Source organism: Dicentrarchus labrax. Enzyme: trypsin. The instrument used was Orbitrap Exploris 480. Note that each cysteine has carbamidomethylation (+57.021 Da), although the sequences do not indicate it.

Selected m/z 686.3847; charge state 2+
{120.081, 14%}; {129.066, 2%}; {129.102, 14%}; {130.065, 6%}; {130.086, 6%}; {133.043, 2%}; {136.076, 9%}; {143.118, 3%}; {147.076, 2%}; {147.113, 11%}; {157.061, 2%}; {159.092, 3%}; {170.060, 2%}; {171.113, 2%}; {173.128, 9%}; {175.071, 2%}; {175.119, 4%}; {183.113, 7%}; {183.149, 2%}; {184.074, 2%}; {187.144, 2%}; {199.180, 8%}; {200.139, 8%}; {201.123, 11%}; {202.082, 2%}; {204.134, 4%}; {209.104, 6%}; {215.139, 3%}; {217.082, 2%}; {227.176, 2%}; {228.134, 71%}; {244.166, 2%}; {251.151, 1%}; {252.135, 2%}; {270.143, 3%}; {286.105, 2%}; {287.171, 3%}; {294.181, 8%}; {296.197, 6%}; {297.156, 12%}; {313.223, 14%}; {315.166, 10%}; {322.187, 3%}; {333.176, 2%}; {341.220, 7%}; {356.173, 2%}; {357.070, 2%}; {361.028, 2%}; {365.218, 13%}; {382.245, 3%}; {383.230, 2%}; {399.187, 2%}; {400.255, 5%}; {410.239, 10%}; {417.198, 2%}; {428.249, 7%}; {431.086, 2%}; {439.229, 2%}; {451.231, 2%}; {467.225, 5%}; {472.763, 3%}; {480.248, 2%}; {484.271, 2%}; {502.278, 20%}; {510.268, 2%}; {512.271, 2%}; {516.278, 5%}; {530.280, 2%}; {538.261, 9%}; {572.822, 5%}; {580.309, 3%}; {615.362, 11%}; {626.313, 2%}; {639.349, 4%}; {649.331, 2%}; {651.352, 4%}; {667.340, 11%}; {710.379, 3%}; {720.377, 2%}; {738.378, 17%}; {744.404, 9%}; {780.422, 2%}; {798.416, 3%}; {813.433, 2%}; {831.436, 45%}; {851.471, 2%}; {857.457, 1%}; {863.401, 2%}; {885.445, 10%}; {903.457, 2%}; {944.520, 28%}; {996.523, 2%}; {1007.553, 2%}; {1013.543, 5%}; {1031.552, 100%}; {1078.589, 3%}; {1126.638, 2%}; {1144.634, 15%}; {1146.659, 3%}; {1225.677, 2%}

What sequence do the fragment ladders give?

The precursor at m/z 686.3847, charge 2+, has a neutral mass of 1370.755 Da.

Series: y; read from: C-terminus; start: water plus a proton (19.018):
y1 147.113: +128.095 = K
y2 294.181: +147.068 = F
y3 365.218: +71.037 = A
y4 502.278: +137.060 = H
y5 615.362: +113.084 = L/I
y6 744.404: +129.042 = E
y7 831.436: +87.032 = S
y8 944.520: +113.084 = L/I
y9 1031.552: +87.032 = S
y10 1144.634: +113.082 = L/I
What remains between the final y ion and the whole peptide (MH+)? 227.13 = tentatively A + R, or L/I + N, or Q + V, order unknown

The b series goes from the N-terminus, and its starting value is a proton (1.007):
b 228.134: +227.127 = tentatively A + R, or L/I + N, or Q + V, order unknown
b 341.220: +113.086 = L/I
b 428.249: +87.029 = S
b 1007.553: +579.304 = residues left unassigned
b 1078.589: +71.036 = A
Spacing between the final b ion and MH+ minus water: 275.16 = tentatively F + K, order unknown

Reading, N- to C-terminus: {227.127}LSLSELHAFK (unresolved stretches are given as masses). L = Leu or Ile.

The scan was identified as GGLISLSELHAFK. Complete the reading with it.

- GGL: calculated 227.127, observed 227.127
Calculated mass 1370.756 Da; observed 1370.755 Da.

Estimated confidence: 99%
Peak identities:
147.113,y1
294.181,y2
365.218,y3
502.278,y4
615.362,y5
744.404,y6
831.436,y7
944.520,y8
472.763,y8++
1031.552,y9
516.278,y9++
1144.634,y10
572.822,y10++
228.134,b3
341.220,b4
428.249,b5
1007.553,b10
1078.589,b11
129.102,y1-H2O
130.086,y1-NH3
1013.543,y9-H2O
410.239,b5-H2O
200.139,a3
313.223,a4
400.255,a5
143.118,int(GL-CO)
171.113,int(GL)
173.128,int(IS-CO)
183.113,int(IS-H2O)
199.180,int(LI-CO)
201.123,int(IS)
209.104,int(HA)
217.082,int(SE)
227.176,int(LI)
251.151,int(LH)
322.187,int(LHA)
356.173,int(HAF)
417.198,int(SLSE)
451.231,int(ELHA)
467.225,int(SELH)
120.081,imm(F)